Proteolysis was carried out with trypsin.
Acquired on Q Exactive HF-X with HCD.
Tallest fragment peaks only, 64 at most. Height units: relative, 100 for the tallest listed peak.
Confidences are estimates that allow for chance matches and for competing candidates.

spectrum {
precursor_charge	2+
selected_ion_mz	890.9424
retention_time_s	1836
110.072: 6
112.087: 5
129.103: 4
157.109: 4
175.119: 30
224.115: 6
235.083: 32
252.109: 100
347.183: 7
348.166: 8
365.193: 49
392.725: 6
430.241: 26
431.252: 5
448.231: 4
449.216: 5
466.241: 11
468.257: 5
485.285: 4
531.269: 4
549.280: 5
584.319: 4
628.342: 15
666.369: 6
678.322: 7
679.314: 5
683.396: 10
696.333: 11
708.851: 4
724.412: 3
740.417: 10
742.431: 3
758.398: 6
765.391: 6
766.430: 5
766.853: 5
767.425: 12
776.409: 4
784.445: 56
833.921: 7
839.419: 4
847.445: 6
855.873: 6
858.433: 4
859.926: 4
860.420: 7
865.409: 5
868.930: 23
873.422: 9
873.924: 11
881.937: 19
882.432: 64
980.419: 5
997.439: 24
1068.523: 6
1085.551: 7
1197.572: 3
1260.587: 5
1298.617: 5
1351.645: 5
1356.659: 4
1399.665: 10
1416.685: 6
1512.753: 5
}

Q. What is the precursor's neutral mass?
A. 1779.870 Da, where the mass equals 2 times (m/z − 1.00728).

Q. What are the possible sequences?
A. NHITTEWDTPRPSAR
How sure: confident

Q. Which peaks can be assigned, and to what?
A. 110.07 (H immonium) | 112.09 (R-NH3 immonium) | 157.11 (y1-H2O) | 175.12 (y1) | 224.12 (a2) | 235.08 (b2-NH3) | 252.11 (b2) | 347.18 (b3-H2O) | 348.17 (b3-NH3) | 365.19 (b3) | 392.73 (y7^2) | 430.24 (y4) | 448.23 (b4-H2O) | 449.22 (b4-NH3) | 466.24 (b4) | 549.28 (b5-H2O) | 666.37 (y6-NH3) | 678.32 (b6-H2O) | 683.40 (y6) | 696.33 (b6) | 708.85 (y12^2) | 765.39 (y13^2) | 766.43 (y7-H2O) | 784.45 (y7) | 833.92 (y14^2) | 881.94 (prec-H2O^2) | 882.43 (prec-NH3^2) | 980.42 (b8-NH3) | 997.44 (b8) | 1068.52 (y9-NH3) | 1085.55 (y9) | 1197.57 (y10-NH3) | 1298.62 (y11-NH3) | 1351.65 (b11) | 1399.67 (y12-NH3) | 1416.69 (y12) | 1512.75 (y13-NH3)

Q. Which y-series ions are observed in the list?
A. y1, y4, y6, y7, y9, y12, y13 and y14.

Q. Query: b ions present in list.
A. b2, b3, b4, b6, b8 and b11.

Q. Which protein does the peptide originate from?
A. Glycolate oxidase 1 (GLO1, Q9LRR9), residues 352 to 366 (other genes whose proteins hold it: 5).

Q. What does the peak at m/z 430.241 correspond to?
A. Peak at m/z 430.241, assigned y4: the last 4 residues (PSAR), charge 1+.